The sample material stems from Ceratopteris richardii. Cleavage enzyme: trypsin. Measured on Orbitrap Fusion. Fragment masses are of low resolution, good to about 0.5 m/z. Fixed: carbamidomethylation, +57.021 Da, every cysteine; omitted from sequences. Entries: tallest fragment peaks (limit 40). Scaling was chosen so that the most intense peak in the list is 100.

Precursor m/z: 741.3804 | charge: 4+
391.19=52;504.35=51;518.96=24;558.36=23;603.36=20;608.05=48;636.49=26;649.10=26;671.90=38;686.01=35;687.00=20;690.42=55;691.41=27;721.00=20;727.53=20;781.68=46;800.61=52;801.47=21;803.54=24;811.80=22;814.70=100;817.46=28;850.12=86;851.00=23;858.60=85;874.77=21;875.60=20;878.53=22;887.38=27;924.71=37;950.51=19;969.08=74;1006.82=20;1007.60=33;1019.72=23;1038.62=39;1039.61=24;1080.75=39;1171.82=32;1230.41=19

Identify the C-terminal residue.
R = arginine.

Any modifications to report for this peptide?
Nope.

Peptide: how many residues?
The peptide has 29 residues.

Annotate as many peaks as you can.
y3 at 391.19; y4 at 504.35; b11++ at 558.36; y5 at 603.36; b12++ at 608.05; b13++ at 636.49; b21+++ at 671.90; b14++ at 686.01; y6 at 690.42; y6 isotope at 691.41; b22+++ at 721.00; b15-H2O++ at 727.53; b17++ at 800.61; y7 at 803.54; b18++ at 850.12; b26+++ at 858.60; b19++ at 878.53; b27+++ at 887.38; y18++ at 924.71; y8 at 950.51; b22++ at 1080.75; b24-H2O++ at 1171.82; b25++ at 1230.41

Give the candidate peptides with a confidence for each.
SHNEHGPSVAVVGVTGAVGQEFLSVLSER
Confidence in the match: near certain, 99%
Not ruled out: -

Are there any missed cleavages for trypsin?
No.

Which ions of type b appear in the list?
b11, b12, b13, b14, b17, b18, b19, b21, b22, b25, b26 and b27.

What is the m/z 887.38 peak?
mz=887.38; ion=b27+++; description=the first 27 residues (SHNEHGPSVAVVGVTGAVGQEFLSVLS), charge 3+

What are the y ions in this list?
y3, y4, y5, y6, y7, y8 and y18.